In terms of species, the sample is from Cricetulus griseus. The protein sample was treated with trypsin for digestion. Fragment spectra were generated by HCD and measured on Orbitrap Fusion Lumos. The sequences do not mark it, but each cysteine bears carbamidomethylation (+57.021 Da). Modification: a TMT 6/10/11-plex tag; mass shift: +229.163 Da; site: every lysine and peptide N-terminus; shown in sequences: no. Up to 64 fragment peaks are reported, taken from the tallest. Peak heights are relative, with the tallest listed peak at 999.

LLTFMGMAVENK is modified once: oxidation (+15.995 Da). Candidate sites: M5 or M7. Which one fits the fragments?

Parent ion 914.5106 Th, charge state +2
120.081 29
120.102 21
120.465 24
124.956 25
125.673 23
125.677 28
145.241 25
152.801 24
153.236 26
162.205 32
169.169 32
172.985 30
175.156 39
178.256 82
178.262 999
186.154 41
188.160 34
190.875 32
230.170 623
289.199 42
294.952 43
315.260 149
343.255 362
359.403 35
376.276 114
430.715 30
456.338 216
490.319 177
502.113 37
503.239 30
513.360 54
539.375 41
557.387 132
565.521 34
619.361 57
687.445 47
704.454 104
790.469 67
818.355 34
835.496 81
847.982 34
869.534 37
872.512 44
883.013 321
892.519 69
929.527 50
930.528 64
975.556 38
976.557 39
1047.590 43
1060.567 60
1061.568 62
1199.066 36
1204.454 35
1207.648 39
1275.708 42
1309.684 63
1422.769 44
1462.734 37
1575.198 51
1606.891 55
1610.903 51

The modification is placed on M7, which gives LLTFMGM[Oxidation]AVENK. There is a fit between b5 at 835.496 and b6 at 892.519 and M7, and none between b5 at 835.496 and b6 at 892.519 and M5.

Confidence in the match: 99%
Peak annotations:
376.28 → y1
490.32 → y2
619.36 → y3
343.26 → b1
456.34 → b2
557.39 → b3
704.45 → b4
835.50 → b5
892.52 → b6
929.53 → y7-CH4SO
1060.57 → y8-CH4SO
539.38 → b3-H2O
975.56 → b7-CH4SO
315.26 → a1
120.08 → immonium F
230.17 → intact tag
976.56 → b7-CH4SO M+1
1061.57 → y8-CH4SO M+1